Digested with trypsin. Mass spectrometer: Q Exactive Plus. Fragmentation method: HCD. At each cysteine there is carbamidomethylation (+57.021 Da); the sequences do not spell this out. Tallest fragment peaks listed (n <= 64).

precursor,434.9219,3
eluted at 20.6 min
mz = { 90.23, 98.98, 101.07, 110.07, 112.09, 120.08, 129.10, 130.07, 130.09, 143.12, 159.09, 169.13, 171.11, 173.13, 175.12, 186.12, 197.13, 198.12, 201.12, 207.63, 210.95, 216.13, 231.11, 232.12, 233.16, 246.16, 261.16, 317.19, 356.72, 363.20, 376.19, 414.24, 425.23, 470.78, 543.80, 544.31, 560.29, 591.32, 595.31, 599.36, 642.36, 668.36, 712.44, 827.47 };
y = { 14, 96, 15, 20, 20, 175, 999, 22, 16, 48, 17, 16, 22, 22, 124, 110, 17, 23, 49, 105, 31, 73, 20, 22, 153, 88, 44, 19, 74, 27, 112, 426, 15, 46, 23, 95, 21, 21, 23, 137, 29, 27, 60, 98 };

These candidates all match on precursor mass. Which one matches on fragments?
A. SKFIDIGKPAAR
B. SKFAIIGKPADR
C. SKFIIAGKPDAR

Which one? A, SKFIDIGKPAAR. Number of matched b and y ions: 14 for A, 5 for B and 8 for C.

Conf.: 0.99
Peaks accounted for: y4 = 414.24, imm(F) = 120.08, FI-28 internal = 233.16, y6 = 599.36, y1 = 175.12, FID internal = 376.19, GK internal = 186.12, y4^2 = 207.63, y8 = 827.47, y10^2 = 544.31, y2 = 246.16, y7^2 = 356.72, b2 = 216.13, y7 = 712.44, IG-28 internal = 143.12, y9^2 = 470.78, FI internal = 261.16, b3 = 363.20, b2-18 = 198.12, IG internal = 171.11, b5 = 591.32, imm(R-17) = 112.09, y3 = 317.19